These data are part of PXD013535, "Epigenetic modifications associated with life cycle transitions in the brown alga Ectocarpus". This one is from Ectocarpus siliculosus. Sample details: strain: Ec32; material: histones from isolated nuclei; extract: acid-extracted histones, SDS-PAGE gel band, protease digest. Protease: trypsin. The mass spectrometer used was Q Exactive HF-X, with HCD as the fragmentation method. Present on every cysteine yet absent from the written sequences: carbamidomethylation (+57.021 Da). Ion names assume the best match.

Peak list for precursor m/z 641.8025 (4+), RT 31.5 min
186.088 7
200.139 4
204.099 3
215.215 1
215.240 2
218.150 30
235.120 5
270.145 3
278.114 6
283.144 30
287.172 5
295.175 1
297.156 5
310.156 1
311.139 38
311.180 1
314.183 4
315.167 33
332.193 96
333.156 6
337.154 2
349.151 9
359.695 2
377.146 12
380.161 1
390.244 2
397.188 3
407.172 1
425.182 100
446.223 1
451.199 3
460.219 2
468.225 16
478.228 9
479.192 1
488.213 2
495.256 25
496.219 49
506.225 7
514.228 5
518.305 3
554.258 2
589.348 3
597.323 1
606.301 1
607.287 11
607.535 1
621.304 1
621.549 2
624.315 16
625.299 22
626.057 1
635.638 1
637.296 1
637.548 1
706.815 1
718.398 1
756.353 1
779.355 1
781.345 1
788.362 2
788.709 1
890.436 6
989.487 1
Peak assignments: y3+ +SKR at 390.244, y4+ +Q at 518.305, y5+ +A at 589.348, y5++ at 295.175, y6+ +E at 718.398, y6++ at 359.695, y8+ +GD at 890.436, y9+ +V at 989.487, y9++ at 495.256, y22++++ at 607.535, b2+ +HP at 235.120, b13++ at 706.815, b14++ +Y at 788.362, b14-H2O++ at 779.355, precursor-H2O++++ at 637.296, precursor-NH3++++ at 637.548
Likeliest peptide: HPGIM(ox)VGM(ox)DQKDAYVGDEAQSKR
Estimated probability: 90%
Modified residues: oxidation on M5 and oxidation on M8
Molecular formula: C106H170N32O38S2
Monoisotopic mass: 2563.1795 Da
Precursor mass error: +0.5 ppm
Backbone bonds with an ion: 9 of 22
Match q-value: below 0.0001
Protein: Actin (ACT1, D7FQK6)
Residues: 41-63